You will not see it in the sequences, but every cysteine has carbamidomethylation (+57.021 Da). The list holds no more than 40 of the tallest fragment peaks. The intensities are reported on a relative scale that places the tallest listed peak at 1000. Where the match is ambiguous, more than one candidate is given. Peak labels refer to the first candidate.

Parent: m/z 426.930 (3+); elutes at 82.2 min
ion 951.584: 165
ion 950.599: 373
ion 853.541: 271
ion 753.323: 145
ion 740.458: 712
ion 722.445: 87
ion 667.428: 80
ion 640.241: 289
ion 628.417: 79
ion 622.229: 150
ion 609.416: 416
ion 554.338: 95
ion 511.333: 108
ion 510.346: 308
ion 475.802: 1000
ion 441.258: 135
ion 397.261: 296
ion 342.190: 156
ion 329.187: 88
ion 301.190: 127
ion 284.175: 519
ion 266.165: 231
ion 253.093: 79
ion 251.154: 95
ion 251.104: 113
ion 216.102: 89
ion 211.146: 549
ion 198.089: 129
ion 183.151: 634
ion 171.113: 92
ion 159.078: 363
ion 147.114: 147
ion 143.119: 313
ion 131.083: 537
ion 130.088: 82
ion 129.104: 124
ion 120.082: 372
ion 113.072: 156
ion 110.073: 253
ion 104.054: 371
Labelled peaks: 147.114 (y1); 284.175 (y2); 397.261 (y3); 510.346 (y4); 609.416 (y5); 740.458 (y6); 853.541 (y7); 950.599 (y8); 475.802 (y8++); 159.078 (b2); 216.102 (b3); 329.187 (b4); 129.104 (y1-H2O); 130.088 (y1-NH3); 266.165 (y2-H2O); 198.089 (b3-H2O); 131.083 (a2); 301.190 (a4); 143.119 (internal GL-CO); 171.113 (internal GL); 183.151 (internal LP-CO); 211.146 (internal LP); 251.154 (internal IH); 342.190 (internal PLM); 441.258 (internal PLMV); 667.428 (internal PLMVII); 104.054 (Imm-M); 110.073 (Imm-H)
Best hit: ASGLPLMVIIHK [firm]
Molecular formula: C59H103N15O14S; Intensity explained: 82%; Backbone bonds with an ion: 10 of 11; Measured neutral mass: 1277.768 Da; Peptide ends: one end was not made by the enzyme

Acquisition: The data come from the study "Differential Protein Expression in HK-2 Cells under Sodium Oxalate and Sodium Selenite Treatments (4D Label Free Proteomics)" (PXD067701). Sample species: Homo sapiens. Conditions of this sample: strain: HK-2; material: cells. The proteins underwent trypsin digestion. Recorded with HCD fragmentation (instrument: Q Exactive).